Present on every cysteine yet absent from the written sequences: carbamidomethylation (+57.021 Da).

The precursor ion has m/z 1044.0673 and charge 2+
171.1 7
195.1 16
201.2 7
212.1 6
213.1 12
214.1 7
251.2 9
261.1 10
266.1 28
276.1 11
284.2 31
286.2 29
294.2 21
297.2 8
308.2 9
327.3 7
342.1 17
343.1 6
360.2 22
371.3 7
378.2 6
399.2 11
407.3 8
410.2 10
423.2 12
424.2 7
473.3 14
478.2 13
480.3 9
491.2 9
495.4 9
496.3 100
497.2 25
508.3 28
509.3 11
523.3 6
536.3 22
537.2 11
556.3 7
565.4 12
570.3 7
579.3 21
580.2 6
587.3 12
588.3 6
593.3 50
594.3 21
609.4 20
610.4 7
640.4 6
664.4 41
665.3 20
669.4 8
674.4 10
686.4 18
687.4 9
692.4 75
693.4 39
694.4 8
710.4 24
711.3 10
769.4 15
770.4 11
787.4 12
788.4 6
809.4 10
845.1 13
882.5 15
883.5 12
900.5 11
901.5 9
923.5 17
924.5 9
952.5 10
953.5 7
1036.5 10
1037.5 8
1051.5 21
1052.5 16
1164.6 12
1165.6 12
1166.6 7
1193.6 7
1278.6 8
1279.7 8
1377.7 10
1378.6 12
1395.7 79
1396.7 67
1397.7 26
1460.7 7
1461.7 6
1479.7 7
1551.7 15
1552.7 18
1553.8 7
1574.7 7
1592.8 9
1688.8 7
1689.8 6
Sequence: GIDIHGVPYVINVTLPDEK(+8) (99%)
Molecular formula: C89[13C]6H151N21[15N]2O29; Precursor error: +0.5 ppm; Matched intensity: 60%; Bond coverage: 13 of 18; Taxon: Homo sapiens; Measured neutral mass: 2086.120 Da
Fragment assignments: y4 (496.3), y12 (1395.7), b7 (692.4), y12 13C (1396.7), b6 (593.3), a7 (664.4), b7 13C (693.4), y2 (284.2), b3 (286.2), y2-18 (266.1), a5 (508.3), y4 13C (497.2), y6 (710.4), b5 (536.3), b6 13C (594.3), b10 (1051.5), y5 (609.4), y8 (923.5), b10 13C (1052.5), y14 (1551.7), y15^2 or b16^2 (845.1), y4-18 (478.2), b11 (1164.6), a6 (565.4), y3 or b4 (399.2), y9 (1036.5), b13 or y12-18 (1377.7), b7-18 (674.4), b9 (952.5), y7 (809.4), y6 13C (711.3), y8 13C (924.5), y9 13C (1037.5), b12 (1278.6), b12 13C (1279.7), a4 (371.3), b2 (171.1), y5 13C (610.4), b14-18 (1460.7), b15-17 (1574.7), b9 13C (953.5)

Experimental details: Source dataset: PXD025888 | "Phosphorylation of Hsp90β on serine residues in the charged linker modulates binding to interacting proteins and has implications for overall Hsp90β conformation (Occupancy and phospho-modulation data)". Taxonomy: Homo sapiens. Analysis was carried out on Orbitrap Fusion. Expect fragment mass errors of up to 0.5 m/z.